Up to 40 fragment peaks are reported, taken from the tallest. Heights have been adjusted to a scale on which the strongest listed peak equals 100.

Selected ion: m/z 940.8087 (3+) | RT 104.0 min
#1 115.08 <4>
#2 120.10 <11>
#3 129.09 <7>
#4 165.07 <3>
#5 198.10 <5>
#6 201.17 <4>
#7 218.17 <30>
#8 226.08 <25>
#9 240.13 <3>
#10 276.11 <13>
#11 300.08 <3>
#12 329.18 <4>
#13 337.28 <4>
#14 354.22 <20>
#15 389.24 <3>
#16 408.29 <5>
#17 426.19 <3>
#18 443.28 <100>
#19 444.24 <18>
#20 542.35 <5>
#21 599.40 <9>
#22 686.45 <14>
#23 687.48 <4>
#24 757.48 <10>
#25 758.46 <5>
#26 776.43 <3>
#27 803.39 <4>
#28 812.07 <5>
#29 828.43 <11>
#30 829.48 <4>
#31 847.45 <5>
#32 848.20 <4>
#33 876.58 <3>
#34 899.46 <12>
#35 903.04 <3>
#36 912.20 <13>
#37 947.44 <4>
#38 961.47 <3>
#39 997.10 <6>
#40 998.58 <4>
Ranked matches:
1) FQLGEGIEKEASDFAAEVAAASGVPQKA - 99%
Modifications: none
Formula: C124H194N32O43
Share of listed intensity explained: 77%
Backbone bonds with an ion: 14 of 27
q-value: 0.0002
Protein: Elongation factor Ts (tsf, A0A7Y7QWZ3)
Location: 284-311
Matched peaks:
m/z 120.10: imm. F
m/z 201.17: y2-NH3
m/z 218.17: y2
m/z 276.11: b2
m/z 329.18: y3-NH3
m/z 389.24: b3
m/z 426.19: y4-NH3
m/z 443.28: y4
m/z 444.24: y4 iso1
m/z 542.35: y5
m/z 599.40: y6
m/z 686.45: y7
m/z 687.48: y7 iso1
m/z 757.48: y8
m/z 758.46: y8 iso1
m/z 776.43: b14²⁺
m/z 812.07: b15²⁺
m/z 828.43: y9
m/z 829.48: y9 iso1
m/z 847.45: b16²⁺
m/z 899.46: y10
m/z 903.04: b17-H2O²⁺
m/z 912.20: b17²⁺
m/z 961.47: b18²⁺
m/z 997.10: b19²⁺
m/z 998.58: y11

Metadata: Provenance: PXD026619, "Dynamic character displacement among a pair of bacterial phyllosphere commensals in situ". The study's record names Rhizobium sp. Leaf68 and Sphingomonas sp. Leaf257. For digestion, trypsin was used. Spectra were acquired by HCD fragmentation; the instrument was Orbitrap Fusion. Expect fragment mass errors of up to 0.5 m/z.